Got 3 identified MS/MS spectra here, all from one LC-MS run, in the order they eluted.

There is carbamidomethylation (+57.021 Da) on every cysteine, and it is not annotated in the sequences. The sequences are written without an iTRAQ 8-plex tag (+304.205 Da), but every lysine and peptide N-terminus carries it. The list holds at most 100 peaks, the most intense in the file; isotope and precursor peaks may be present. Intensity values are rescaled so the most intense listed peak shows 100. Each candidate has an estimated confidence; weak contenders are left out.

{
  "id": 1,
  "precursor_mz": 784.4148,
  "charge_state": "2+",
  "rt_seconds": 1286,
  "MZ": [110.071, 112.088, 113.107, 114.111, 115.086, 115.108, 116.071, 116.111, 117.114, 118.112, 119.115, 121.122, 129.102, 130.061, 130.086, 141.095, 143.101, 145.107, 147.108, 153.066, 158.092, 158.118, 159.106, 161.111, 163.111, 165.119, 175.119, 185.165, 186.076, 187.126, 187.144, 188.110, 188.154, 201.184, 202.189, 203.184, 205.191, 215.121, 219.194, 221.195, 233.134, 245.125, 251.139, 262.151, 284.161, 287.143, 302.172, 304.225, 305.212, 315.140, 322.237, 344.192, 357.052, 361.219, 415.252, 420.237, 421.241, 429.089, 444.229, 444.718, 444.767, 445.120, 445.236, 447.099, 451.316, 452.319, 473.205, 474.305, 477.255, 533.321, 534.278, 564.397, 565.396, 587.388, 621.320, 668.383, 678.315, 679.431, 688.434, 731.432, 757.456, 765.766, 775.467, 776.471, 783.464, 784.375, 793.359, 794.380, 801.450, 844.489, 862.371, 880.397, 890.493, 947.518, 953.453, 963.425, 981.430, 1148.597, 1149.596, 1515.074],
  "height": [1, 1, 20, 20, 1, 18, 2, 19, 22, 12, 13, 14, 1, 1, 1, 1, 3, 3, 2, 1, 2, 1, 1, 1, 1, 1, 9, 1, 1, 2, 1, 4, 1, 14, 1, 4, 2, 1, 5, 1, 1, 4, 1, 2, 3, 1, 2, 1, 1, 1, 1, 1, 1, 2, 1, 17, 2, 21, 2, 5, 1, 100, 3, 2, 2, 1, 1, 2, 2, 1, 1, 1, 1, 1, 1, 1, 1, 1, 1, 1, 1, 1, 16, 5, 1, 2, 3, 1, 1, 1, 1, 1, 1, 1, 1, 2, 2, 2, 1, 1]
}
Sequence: DGGSGN(+0.98)STIIVSR (prob. 0.99)
Fragment assignments: Imm-R-NH3 (112.09); tag reporter (113.11); tag reporter (114.11); tag reporter (115.11); tag reporter (116.11); tag reporter (117.11); tag reporter (118.11); tag reporter (119.12); tag reporter (121.12); y1-NH3 (158.09); y1 (175.12); y2-NH3 (245.13); y2 (262.15); int(STI-H2O) (284.16); int(STI) (302.17); whole tag (305.21); y3-NH3 (344.19); y3 (361.22); int(STII) (415.25); b1 (420.24); b1 13C (421.24); y4 (474.31); b2 (477.26); b3 (534.28); y5 (587.39); b4 (621.32); y6 (688.43); y7-H2O (757.46); y7 (775.47); y7 13C (776.47); b6 (793.36); b7-H2O (862.37); b7 (880.40); y8 (890.49); y9 (947.52); a8 (953.45); b8-H2O (963.43); b8 (981.43); y12 (1148.60); y12 13C (1149.60)

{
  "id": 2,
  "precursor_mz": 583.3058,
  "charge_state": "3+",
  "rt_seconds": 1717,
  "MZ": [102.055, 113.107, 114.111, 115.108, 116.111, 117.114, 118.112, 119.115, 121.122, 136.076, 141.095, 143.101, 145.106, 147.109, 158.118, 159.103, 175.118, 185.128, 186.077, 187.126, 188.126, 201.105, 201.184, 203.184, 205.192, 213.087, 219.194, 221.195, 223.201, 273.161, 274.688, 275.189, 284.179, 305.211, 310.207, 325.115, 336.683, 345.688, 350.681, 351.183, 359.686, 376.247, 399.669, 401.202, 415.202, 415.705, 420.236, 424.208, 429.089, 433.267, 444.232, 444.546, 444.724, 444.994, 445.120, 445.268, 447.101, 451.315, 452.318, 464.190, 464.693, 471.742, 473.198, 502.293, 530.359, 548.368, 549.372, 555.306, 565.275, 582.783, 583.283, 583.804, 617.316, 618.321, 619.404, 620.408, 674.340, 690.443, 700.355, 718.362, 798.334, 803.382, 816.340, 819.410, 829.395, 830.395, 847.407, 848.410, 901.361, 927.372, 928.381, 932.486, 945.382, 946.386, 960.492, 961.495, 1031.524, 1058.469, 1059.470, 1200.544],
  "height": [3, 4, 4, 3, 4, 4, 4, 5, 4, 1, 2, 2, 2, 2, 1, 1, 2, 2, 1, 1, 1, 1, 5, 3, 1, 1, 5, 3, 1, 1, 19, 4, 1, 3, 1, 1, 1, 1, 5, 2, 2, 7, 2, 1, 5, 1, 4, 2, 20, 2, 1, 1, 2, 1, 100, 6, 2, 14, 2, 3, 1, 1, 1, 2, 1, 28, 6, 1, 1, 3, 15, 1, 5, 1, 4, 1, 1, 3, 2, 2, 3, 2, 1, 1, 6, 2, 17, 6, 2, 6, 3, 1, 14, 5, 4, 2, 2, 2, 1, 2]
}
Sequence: AGS(+79.97)DTELAAPK (prob. 0.98)
Fragment assignments: Imm-E (102.06); tag reporter (113.11); tag reporter (114.11); tag reporter (115.11); tag reporter (116.11); tag reporter (117.11); tag reporter (118.11); tag reporter (119.12); tag reporter (121.12); y2 2+ (274.69); y2 2+ 13C (275.19); whole tag (305.21); y3 2+ (310.21); b1 (376.25); b2 (433.27); y1 (451.32); y1 13C (452.32); b3-H3PO4 (502.29); y2-H2O (530.36); y2 (548.37); y2 13C (549.37); b4-H3PO4 (617.32); b4-H3PO4 13C (618.32); y3 (619.40); y3 13C (620.41); y4 (690.44); b5-H3PO4 (718.36); b5-H2O (798.33); b5 (816.34); b6-H3PO4 (847.41); b6-H3PO4 13C (848.41); b6-H2O (927.37); b6-H2O 13C (928.38); b6 (945.38); b6 13C (946.39); b7-H3PO4 (960.49); b7-H3PO4 13C (961.50); b8-H3PO4 (1031.52); b7 (1058.47); b7 13C (1059.47); b9 (1200.54)

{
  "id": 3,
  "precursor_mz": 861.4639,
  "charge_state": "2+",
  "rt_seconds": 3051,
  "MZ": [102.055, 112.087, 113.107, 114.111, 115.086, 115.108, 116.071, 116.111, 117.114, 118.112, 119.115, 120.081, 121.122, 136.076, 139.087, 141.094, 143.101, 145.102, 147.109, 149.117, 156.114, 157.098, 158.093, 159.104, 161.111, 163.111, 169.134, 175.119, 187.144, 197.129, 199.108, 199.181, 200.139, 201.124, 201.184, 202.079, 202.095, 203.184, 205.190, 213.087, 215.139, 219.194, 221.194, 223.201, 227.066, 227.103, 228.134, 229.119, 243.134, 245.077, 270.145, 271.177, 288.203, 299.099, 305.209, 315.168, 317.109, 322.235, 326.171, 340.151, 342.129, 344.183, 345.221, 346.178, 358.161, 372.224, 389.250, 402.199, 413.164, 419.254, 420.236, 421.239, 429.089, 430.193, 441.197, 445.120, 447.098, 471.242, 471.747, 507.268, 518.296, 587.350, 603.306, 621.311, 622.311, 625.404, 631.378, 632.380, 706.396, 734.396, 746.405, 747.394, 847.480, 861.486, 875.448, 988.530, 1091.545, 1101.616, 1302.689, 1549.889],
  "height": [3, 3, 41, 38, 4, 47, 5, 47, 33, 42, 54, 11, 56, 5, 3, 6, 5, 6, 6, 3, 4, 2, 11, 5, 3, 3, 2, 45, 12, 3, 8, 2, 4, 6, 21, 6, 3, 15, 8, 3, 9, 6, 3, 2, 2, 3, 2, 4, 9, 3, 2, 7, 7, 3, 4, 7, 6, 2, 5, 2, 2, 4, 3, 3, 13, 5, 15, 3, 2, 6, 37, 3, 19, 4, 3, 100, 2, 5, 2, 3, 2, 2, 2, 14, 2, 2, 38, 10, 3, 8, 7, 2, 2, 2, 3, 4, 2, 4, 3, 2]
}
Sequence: N(+0.98)SNILEDLETLR (prob. 0.98)
Fragment assignments: Imm-E (102.06); Imm-R-NH3 (112.09); tag reporter (113.11); tag reporter (114.11); tag reporter (115.11); tag reporter (116.11); tag reporter (117.11); tag reporter (118.11); tag reporter (119.12); tag reporter (121.12); y1-NH3 (158.09); y1 (175.12); y2-NH3 (271.18); y2 (288.20); whole tag (305.21); int(SNI) (315.17); int(LET-H2O) (326.17); int(LED-H2O) (340.15); int(LET) (344.18); int(LED) (358.16); y3-NH3 (372.22); y3 (389.25); b1 (420.24); b1 13C (421.24); int(ILED) (471.24); b2 (507.27); y4 (518.30); b3-H2O (603.31); b3 (621.31); b3 13C (622.31); y5 (631.38); y5 13C (632.38); a4 (706.40); b4 (734.40); y6 (746.41); b5 (847.48); y7 (875.45); y8 (988.53); b7 (1091.55); y9 (1101.62); y11 (1302.69)

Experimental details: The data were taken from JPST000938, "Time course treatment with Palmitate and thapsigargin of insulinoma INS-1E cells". The sample was sourced from Rattus rattus. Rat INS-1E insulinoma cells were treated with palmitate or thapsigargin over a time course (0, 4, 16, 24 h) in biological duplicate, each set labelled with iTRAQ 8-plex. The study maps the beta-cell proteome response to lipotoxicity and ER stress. Conditions of this sample: material: INS-1E insulinoma cells; strain: INS-1E. Enzyme used for proteolysis: trypsin. MS/MS on LTQ Orbitrap Velos, fragmentation by HCD.